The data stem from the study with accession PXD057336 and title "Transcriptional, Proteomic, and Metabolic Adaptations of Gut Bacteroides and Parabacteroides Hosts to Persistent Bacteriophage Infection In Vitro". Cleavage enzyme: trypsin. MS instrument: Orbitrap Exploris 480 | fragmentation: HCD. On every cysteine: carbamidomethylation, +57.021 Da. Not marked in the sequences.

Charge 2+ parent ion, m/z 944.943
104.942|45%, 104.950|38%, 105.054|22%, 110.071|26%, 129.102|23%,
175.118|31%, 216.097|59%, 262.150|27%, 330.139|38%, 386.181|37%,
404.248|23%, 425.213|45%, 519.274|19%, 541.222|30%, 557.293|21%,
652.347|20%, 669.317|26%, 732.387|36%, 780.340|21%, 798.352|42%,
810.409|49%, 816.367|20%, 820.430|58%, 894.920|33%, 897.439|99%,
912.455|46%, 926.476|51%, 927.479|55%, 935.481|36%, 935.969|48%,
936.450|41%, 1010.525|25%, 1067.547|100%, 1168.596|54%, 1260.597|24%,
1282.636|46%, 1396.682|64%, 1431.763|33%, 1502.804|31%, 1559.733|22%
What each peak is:
m/z 175.118: y1
m/z 262.150: y2
m/z 425.213: y3
m/z 810.409: y7
m/z 897.439: y8
m/z 1010.525: y9
m/z 1067.547: y10
m/z 1168.596: y11
m/z 1282.636: y12
m/z 1396.682: y13
m/z 1559.733: y14
m/z 216.097: b2
m/z 330.139: b3
Top hit: SQNYNNTGLSGTNIYSR
Estimated probability: 0.99
Alternative assignments: none found
Modifications: none; Monoisotopic mass: 1887.8711 Da; Matched intensity: 42%; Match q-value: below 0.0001; Order not fixed by the main ion series: S1-Q2, G11-I14